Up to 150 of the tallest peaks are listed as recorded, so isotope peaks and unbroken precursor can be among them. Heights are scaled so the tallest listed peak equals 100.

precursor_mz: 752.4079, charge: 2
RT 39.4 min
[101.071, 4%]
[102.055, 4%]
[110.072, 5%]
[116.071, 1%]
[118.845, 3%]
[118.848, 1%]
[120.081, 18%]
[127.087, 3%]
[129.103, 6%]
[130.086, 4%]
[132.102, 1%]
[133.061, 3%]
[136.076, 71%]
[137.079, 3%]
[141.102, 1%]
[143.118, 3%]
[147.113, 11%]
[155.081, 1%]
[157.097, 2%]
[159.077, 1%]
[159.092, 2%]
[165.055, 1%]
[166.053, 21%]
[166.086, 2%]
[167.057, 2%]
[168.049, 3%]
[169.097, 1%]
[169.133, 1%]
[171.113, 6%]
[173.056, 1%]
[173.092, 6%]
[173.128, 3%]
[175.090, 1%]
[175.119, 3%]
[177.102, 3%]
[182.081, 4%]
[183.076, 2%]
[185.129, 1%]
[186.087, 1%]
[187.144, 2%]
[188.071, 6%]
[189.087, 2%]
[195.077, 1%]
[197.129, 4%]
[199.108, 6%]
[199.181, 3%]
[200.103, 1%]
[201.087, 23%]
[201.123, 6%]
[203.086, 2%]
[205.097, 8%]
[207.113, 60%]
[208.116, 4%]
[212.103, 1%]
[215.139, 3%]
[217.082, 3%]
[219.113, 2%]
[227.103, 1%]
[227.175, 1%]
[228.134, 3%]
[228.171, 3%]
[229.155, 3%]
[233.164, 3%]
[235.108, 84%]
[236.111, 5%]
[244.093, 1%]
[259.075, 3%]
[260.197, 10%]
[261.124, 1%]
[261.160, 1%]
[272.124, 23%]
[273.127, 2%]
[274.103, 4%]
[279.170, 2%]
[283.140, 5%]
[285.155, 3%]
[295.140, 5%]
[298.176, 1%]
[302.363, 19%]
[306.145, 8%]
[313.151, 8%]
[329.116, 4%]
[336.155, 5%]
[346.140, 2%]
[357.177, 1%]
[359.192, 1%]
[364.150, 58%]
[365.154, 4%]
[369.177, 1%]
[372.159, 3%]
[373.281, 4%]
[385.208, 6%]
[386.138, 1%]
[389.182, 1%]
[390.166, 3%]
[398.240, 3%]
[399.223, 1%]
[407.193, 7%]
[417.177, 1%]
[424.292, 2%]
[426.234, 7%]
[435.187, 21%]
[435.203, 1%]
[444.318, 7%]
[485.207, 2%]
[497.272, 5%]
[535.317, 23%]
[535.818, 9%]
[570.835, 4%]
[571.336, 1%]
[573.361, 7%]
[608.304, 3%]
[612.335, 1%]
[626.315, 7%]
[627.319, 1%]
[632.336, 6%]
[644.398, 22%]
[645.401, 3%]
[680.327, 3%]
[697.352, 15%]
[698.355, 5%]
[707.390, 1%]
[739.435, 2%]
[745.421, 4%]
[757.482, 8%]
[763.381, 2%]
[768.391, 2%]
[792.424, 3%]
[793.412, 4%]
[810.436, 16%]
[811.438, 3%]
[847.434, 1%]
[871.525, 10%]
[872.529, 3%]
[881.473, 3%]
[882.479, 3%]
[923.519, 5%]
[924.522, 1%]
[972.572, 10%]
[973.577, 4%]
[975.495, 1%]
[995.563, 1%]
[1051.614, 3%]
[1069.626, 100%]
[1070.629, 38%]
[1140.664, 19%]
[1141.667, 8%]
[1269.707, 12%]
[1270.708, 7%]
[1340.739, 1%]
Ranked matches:
* YAEAPTNIAEAIIK	almost certain
Modifications: none
Chemical formula: C68H110N16O22
Explained intensity: 72%
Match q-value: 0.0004
Precursor neutral mass: 1502.801 Da
Marked peaks:
1069.626	y10
235.108	b2
136.076	immonium Y
207.113	a2
364.150	b3
1070.629	y10+i
272.124	internal AEA
535.317	y10²⁺
201.087	internal AE
644.398	y6
435.187	b4
1140.664	y11
1269.707	y12
147.113	y1
871.525	y8
972.572	y9
260.197	y2
535.818	y10²⁺+i
313.151	internal PTN
757.482	y7
1141.667	y11+i
426.234	internal PTNI
444.318	y4
407.193	a4
573.361	y5
626.315	internal PTNIAE
1270.708	y12+i
171.113	internal PT-CO
199.108	internal PT
385.208	internal IAEA
129.103	y1-H2O
173.092	internal AE-CO
497.272	internal PTNIA
236.111	b2+i
336.155	a3
295.140	internal PTN-H2O
102.055	immonium E
570.835	y11²⁺
973.577	y9+i
373.281	y3
130.086	y1-NH3
208.116	a2+i
365.154	b3+i
199.181	internal II-CO
645.401	y6+i
137.079	immonium Y+i
872.529	y8+i
228.134	internal NI
1051.614	y10-H2O
183.076	internal AE-H2O
273.127	internal AEA+i
346.140	b3-H2O
185.129	internal IA
169.097	internal AP
227.175	internal II
141.102	internal AP-CO
417.177	b4-H2O
571.336	y11²⁺+i
369.177	internal AEAP
1340.739	y13
627.319	internal PTNIAE+i

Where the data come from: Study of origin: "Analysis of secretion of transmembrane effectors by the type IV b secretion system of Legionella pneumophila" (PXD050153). The sample under study is from Legionella pneumophila. Protease used: trypsin. Which instrument and fragmentation? Q Exactive and HCD.